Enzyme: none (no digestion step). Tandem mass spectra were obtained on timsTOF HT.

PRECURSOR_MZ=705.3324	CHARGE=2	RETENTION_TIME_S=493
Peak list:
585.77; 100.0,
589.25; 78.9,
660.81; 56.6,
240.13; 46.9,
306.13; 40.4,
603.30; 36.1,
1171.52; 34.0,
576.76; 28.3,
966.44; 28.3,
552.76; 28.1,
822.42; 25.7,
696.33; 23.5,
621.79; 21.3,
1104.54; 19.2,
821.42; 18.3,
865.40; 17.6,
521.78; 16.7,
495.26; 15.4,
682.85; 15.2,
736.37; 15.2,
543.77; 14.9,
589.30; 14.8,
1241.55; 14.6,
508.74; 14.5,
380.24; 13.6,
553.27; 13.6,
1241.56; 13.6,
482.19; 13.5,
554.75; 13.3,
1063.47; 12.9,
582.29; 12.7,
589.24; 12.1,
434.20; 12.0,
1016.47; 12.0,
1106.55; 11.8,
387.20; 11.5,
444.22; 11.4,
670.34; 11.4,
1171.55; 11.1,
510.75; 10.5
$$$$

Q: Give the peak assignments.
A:
y3 +TDA	306.13
y6 +PGE	589.25
y10	1016.47
y10²⁺	508.74
y12²⁺ +PG	585.77
y13 +A	1241.56
b3 +PAA	240.13
b9	821.42
b12 +PGE	1104.54
b12²⁺	552.76
b13²⁺ +T	603.30
b14²⁺ +D	660.81
y12-H2O²⁺	576.76
b12-H2O²⁺	543.77
precursor-H2O²⁺	696.33
PGPKDS internal	582.29

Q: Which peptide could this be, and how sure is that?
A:
#1 PAAPGPKDSPGETDA	99%

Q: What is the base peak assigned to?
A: m/z 585.77: y12²⁺, the last 12 residues (PGPKDSPGETDA), charge 2+.